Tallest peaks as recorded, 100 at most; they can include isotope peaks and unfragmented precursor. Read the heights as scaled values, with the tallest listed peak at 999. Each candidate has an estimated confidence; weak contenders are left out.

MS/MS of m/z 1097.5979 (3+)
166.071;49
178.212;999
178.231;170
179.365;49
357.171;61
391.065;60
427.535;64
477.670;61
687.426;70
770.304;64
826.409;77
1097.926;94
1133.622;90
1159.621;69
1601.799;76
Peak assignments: y6 at 687.426; y13 at 1601.799; b8 at 826.409
Proposed sequence: IPC[+57.0215]VDAGLISPLVQLLNSK[+114.0429]DQEVLLQTGR
Chance of being right: 60%
Neutral mass: 3289.772 Da

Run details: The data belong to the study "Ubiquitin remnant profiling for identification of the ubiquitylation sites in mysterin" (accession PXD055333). Sample: Homo sapiens. HEK293T lysates trypsin-digested; K-ε-GG ubiquitin remnant peptides enriched (PTMScan kit); EASY-nLC 1200 C18 120-min gradient; Orbitrap Fusion Lumos DDA, HCD 30%. Recorded for this sample: strain: HEK293T; material: cells; genotype: mysterin RING finger and RZ finger mutant (H4014N/H4509A) overexpression; extract: K-ε-GG ubiquitin remnant peptide enrichment. Digestion: trypsin. Setup: Orbitrap Fusion Lumos, HCD.